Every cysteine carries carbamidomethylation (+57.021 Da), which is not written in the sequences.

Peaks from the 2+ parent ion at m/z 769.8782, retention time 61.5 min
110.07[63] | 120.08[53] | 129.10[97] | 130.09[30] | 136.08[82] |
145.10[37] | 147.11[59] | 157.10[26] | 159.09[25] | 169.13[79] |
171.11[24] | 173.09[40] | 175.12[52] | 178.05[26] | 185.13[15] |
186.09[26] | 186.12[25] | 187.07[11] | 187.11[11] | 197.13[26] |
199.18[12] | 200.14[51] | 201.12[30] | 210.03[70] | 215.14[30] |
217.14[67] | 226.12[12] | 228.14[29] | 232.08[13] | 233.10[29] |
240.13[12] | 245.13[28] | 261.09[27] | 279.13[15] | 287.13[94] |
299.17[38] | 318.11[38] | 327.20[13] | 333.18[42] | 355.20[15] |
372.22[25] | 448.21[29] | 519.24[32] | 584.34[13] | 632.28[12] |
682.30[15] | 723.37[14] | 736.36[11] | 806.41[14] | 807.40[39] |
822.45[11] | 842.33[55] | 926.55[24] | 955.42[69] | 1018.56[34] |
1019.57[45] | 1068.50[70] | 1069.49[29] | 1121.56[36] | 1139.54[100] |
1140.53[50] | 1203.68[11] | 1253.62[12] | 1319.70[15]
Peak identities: 129.10 = y_1-18, 130.09 = y_1-17, 136.08 = immonium Y, 145.10 = a_2, 147.11 = y_1, 173.09 = b_2, 287.13 = b_3, 299.17 = int. ANI, 333.18 = y_3, 448.21 = y_4, 519.24 = y_5, 584.34 = b_6, 682.30 = y_6, 842.33 = y_7, 955.42 = y_8, 1068.50 = y_9, 1139.54 = y_10
Leading candidate: TANIALICYADGEK 99%
Modifications: only the fixed ones
Calculated monoisotopic mass: 1537.7446 Da
Precursor mass error: -1.8 ppm
Cleavages seen: 11 of 13
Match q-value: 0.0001
Precursor neutral mass: 1537.742 Da

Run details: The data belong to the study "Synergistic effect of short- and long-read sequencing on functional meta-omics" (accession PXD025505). The sample: organism: human gut metagenome; material: feces; clinical group: healthy; extract: protein fraction from sequential DNA/RNA/protein extraction, in-gel tryptic digest. The proteins had been digested by trypsin. Instrument: Q Exactive HF.